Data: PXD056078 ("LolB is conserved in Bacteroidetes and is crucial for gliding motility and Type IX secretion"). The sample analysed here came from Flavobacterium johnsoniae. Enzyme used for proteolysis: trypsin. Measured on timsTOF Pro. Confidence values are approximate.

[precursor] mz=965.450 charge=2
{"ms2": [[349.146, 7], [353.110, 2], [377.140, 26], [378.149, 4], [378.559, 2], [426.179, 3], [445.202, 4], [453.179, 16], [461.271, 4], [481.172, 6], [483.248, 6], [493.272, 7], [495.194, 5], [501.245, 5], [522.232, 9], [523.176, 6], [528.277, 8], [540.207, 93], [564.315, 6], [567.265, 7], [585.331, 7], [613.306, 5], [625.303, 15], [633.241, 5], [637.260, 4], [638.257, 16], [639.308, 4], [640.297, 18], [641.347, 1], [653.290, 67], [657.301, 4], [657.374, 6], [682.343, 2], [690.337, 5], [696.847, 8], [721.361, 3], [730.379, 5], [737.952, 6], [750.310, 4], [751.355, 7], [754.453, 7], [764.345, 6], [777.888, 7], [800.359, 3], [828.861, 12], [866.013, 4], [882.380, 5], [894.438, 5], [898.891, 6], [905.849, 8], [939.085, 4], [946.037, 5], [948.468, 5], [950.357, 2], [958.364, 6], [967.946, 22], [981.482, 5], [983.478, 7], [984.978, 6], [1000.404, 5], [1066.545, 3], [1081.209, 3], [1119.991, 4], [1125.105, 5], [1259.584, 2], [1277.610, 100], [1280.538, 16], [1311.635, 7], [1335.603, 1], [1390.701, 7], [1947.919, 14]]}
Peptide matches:
- DNFYIPSLTEIDMDTR | high, 90%
Mods: none | Matched intensity: 46% | Taxon: Flavobacterium johnsoniae | Neutral mass: 1928.885 Da | Order not shown by the fragments: D1-F3, P6-I11, M13-R16
Peak annotations:
ion	m/z
a3	349.146
b3	377.140
y4	522.232
b4-17	523.176
b4	540.207
y5	637.260
y11^2	639.308
internal PSLTEI	641.347
b5	653.290
y11-18	1259.584
y11	1277.610
y12	1390.701